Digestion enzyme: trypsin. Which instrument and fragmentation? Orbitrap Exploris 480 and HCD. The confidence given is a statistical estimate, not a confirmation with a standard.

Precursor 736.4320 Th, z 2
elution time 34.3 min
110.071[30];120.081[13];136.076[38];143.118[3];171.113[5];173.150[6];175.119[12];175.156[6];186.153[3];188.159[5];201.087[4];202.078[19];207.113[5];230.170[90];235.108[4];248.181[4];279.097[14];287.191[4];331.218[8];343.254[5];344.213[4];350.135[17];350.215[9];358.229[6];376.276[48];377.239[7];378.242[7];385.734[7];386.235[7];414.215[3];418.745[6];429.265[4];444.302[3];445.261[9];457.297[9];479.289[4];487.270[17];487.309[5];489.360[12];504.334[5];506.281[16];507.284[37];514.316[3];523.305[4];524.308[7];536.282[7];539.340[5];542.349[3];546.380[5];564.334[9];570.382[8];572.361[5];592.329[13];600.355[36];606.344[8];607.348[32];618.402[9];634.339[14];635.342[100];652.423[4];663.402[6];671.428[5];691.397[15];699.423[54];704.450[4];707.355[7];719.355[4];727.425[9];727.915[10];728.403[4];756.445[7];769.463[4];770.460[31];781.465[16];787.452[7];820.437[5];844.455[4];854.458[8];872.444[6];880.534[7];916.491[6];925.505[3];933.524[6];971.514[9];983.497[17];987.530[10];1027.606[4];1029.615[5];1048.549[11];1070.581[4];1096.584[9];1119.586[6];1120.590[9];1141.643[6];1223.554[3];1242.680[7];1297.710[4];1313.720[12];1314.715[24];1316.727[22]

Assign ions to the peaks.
{"120.081": "immonium F", "136.076": "immonium Y", "230.170": "intact tag", "331.218": "b1", "376.276": "y1", "445.261": "b2", "489.360": "y2", "564.334": "a3", "592.329": "b3", "618.402": "y3", "663.402": "a4", "691.397": "b4", "727.425": "parent-H2O^2", "727.915": "parent-NH3^2", "781.465": "y4", "854.458": "b5", "880.534": "y5", "983.497": "b6", "1027.606": "y6", "1096.584": "b7", "1141.643": "y7"}

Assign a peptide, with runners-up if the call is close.
1) (+229.16)-TNFVYEIK(+229.16) (high)

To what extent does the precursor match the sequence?
Theory gives m/z 736.4317; the error is then +0.4 ppm.

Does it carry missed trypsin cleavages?
The peptide contains none.